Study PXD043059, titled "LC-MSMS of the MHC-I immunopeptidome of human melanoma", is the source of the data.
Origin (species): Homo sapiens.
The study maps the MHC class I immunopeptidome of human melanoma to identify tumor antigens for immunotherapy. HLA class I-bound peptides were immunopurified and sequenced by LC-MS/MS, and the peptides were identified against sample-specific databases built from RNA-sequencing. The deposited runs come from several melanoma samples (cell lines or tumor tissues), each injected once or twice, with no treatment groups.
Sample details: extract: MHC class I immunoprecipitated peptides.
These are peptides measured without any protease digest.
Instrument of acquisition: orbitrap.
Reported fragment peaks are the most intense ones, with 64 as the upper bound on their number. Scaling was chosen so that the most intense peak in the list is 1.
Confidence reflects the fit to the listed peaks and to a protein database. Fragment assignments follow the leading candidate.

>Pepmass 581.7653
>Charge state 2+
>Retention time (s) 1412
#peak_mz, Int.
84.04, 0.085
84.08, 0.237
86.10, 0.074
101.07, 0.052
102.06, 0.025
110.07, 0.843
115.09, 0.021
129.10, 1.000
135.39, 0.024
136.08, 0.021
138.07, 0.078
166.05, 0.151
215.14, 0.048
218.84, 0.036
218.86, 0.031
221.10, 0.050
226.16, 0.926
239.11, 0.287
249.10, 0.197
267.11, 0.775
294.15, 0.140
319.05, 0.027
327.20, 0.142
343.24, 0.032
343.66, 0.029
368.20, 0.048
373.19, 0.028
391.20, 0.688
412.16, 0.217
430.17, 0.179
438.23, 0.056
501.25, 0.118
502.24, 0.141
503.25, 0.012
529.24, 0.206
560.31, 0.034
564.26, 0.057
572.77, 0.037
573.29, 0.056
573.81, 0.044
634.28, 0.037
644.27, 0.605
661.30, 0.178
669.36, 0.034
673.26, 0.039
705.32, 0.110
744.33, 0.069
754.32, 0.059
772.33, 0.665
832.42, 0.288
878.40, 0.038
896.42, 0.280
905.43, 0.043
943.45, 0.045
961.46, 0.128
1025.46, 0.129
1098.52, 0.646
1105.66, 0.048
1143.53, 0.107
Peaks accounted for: 226.16 = int. PK; 110.07 = Imm-H; 267.11 = b(2); 391.20 = y(3); 772.33 = b(6); 644.27 = b(5); 832.42 = y(7)-CH4SO; 239.11 = a(2); 896.42 = y(7); 84.08 = Imm-K-NH3; 412.16 = b(3)-H2O; 529.24 = b(4); 249.10 = b(2)-H2O; 430.17 = b(3); 166.05 = y(1); 327.20 = y(3)-CH4SO; 502.24 = y(4)-NH3; 294.15 = y(2); 1025.46 = y(8); 961.46 = y(8)-CH4SO; 501.25 = y(4)-H2O; 84.04 = Imm-E-H2O; 754.32 = b(6)-H2O; 101.07 = Imm-Q; 878.40 = y(7)-H2O; 634.28 = y(5); 669.36 = y(6)-CH4SO; 373.19 = y(3)-H2O; 102.06 = Imm-E; 136.08 = Imm-Y
Rank 1: HEYVDQPKM(+15.99)
How sure: 99%
Modifications: oxidation on M9; Calculated monoisotopic mass: 1161.5125 Da; Precursor error: +3.1 ppm; Share of listed intensity explained: 72%; Organism: Homo sapiens; Residues the ladder does not order: none